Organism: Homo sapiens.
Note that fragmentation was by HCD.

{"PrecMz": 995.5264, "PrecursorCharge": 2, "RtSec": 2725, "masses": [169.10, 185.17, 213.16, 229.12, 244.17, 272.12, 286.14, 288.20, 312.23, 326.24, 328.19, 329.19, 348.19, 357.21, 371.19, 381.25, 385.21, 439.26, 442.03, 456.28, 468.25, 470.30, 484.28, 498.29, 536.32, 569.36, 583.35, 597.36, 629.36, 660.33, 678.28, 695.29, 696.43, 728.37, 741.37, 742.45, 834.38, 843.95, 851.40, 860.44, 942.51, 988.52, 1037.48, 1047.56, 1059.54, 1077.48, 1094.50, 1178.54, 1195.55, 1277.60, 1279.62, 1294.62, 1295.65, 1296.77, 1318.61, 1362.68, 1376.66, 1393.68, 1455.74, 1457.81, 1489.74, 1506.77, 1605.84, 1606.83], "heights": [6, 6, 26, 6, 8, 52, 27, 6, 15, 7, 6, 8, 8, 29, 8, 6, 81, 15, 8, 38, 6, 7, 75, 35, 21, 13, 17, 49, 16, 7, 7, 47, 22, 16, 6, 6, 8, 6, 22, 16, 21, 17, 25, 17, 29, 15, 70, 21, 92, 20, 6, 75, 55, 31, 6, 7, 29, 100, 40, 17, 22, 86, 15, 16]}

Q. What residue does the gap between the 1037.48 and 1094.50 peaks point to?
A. Observed 57.02, residue mass 57.02, matched to glycine (G).

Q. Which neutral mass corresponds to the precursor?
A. Mass (neutral) 1989.038 Da, computed as (m/z − 1.00728) × 2.

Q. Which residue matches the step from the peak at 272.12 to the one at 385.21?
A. Peak-to-peak difference 113.09; matches leucine or isoleucine (L/I), residue mass 113.08.

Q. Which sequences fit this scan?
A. VGDLVIVVTGWRPGSGYTN (0.99)

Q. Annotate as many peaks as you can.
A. y13 (1393.68) | y11 (1195.55) | y14 (1506.77) | b4 (385.21) | b5 (484.28) | y12 (1294.62) | y10 (1094.50) | b3 (272.12) | b6 (597.36) | y7 (695.29) | a5 (456.28) | a4 (357.21) | y13-NH3 (1376.66) | int(GDL) (286.14) | int(LV) (213.16) | y9 (1037.48) | b7 (696.43) | y8 (851.40) | y14-NH3 (1489.74) | y12-NH3 (1277.60) | y15 iso1 (1606.83) | y10-NH3 (1077.48) | y15 (1605.84) | int(VIV) (312.23) | a6 (569.36) | y8-NH3 (834.38) | int(LVI) (326.24) | int(DLV) (328.19) | int(DL) (229.12) | int(LV-CO) (185.17)

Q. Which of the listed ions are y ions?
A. y7, y8, y9, y10, y11, y12, y13, y14 and y15.

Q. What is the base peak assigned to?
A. m/z 1393.68 is labelled y13, which refers to the last 13 residues (VVTGWRPGSGYTN), charge 1+.

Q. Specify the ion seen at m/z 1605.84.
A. m/z 1605.84 is labelled y15, which refers to the last 15 residues (VIVVTGWRPGSGYTN), charge 1+.

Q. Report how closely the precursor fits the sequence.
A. Calculated m/z: 995.5233; error: +3.1 ppm.